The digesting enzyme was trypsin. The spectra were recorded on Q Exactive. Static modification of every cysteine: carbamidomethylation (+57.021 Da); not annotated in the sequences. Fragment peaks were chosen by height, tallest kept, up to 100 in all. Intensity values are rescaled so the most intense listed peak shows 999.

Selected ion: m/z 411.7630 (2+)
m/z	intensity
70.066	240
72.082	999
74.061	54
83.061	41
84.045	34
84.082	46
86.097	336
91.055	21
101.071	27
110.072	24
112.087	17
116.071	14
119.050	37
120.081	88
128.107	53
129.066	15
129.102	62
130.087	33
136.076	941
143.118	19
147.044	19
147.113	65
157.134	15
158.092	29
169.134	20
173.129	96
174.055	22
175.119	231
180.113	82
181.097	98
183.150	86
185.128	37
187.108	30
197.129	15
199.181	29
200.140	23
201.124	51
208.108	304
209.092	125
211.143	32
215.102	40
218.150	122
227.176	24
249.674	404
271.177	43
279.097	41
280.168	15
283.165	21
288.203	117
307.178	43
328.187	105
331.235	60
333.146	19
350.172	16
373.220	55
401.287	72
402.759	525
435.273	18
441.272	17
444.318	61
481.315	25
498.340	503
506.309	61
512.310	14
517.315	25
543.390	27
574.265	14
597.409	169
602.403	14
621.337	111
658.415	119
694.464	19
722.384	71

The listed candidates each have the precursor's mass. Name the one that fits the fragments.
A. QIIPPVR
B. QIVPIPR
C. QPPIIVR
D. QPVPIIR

Candidate D.

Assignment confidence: 0.99
What each peak is: 70.07: immonium P; 72.08: immonium V; 84.05: immonium Q-NH3; 86.10: immonium L/I; 101.07: a1; 112.09: immonium R-NH3; 158.09: y1-NH3; 169.13: internal-PV-CO; 175.12: y1; 183.15: internal-PI-CO; 197.13: internal-PV; 199.18: internal-II-CO; 208.11: b2-H2O; 209.09: b2-NH3; 211.14: internal-PI; 227.18: internal-II; 249.67: y4++; 271.18: y2-NH3; 288.20: y2; 307.18: b3-H2O; 401.29: y3; 402.76: precursor-H2O++; 481.32: y4-NH3; 498.34: y4; 517.32: b5-H2O; 597.41: y5; 694.46: y6
Looks chimeric with: VTDAFLR (2+, m/z 411.23): 201.12: b2; 435.27: y3; 506.31: y4; 621.34: y5; 722.38: y6